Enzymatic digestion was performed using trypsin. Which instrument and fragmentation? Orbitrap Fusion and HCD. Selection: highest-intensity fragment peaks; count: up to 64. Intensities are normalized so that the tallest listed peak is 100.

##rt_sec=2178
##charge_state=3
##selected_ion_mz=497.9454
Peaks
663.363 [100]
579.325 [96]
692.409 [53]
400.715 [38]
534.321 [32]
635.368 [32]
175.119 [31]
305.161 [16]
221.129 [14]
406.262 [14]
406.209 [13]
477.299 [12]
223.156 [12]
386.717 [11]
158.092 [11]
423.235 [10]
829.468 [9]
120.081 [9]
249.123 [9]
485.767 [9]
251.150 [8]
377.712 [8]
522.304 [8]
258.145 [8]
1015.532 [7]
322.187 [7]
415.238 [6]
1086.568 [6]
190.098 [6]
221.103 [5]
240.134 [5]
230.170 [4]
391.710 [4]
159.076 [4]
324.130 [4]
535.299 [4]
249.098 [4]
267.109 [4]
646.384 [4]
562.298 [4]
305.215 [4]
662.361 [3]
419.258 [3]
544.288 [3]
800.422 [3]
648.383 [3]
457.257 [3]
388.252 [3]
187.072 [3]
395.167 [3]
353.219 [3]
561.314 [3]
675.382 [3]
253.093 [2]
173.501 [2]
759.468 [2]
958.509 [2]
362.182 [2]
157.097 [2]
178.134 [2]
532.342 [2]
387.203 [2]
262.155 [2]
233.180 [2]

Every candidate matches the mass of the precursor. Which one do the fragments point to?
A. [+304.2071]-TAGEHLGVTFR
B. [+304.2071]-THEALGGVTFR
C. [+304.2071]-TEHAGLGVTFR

Option A. Matched b and y ions by option: 20 for A, 10 for B and 13 for C.

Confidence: firm
Fragment ions: b4 = 663.363, y5 = 579.325, y6 = 692.409, b5++ = 400.715, b3 = 534.321, a4 = 635.368, y1 = 175.119, y2-NH3 = 305.161, internal TF-CO = 221.129, b1 = 406.262, y3-NH3 = 406.209, b2 = 477.299, internal HL-CO = 223.156, y1-NH3 = 158.092, y3 = 423.235, y7 = 829.468, immonium F = 120.081, internal TF = 249.123, b7++ = 485.767, internal HL = 251.150, y4 = 522.304, internal GVT = 258.145, y9 = 1015.532, y2 = 322.187, y7++ = 415.238, y10 = 1086.568, internal GVT-H2O = 240.134, b5-H2O++ = 391.710, internal GE-CO = 159.076, internal GEH = 324.130, b8++ = 535.299, internal EH-H2O = 249.098, internal EH = 267.109, y5-NH3 = 562.298, whole tag = 305.215, b5 = 800.422, b6++ = 457.257, internal GE = 187.072, internal AGEH = 395.167, y5-H2O = 561.314, y6-NH3 = 675.382, y8 = 958.509, internal GV = 157.097